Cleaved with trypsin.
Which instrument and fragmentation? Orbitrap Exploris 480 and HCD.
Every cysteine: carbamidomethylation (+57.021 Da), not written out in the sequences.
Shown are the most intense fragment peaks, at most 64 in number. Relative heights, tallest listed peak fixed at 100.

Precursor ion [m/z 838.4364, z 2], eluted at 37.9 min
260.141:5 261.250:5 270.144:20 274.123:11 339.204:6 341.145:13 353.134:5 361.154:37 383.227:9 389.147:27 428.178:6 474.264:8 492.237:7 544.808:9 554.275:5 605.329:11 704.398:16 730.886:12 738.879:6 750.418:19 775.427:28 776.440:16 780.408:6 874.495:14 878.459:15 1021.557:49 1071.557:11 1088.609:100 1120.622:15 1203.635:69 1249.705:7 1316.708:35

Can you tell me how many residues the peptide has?
It has 16 residues.

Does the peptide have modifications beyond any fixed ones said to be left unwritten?
No.

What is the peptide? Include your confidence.
AGSPDQVFVAVLESTR
Assignment confidence: 99%

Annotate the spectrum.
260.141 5 ?
261.250 5 ?
270.144 20 ?
274.123 11 ?
339.204 6 ?
341.145 13 PDQ internal
353.134 5 ?
361.154 37 ?
383.227 9 ?
389.147 27 ?
428.178 6 b5
474.264 8 ?
492.237 7 y4
544.808 9 ?
554.275 5 ?
605.329 11 y5
704.398 16 y6
730.886 12 y13 2+
738.879 6 ?
750.418 19 ?
775.427 28 y7
776.440 16 ?
780.408 6 ?
874.495 14 y8
878.459 15 ?
1021.557 49 y9
1071.557 11 b11
1088.609 100 ?
1120.622 15 y10
1203.635 69 ?
1249.705 7 ?
1316.708 35 ?

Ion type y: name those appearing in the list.
y4, y5, y6, y7, y8, y9, y10 and y13.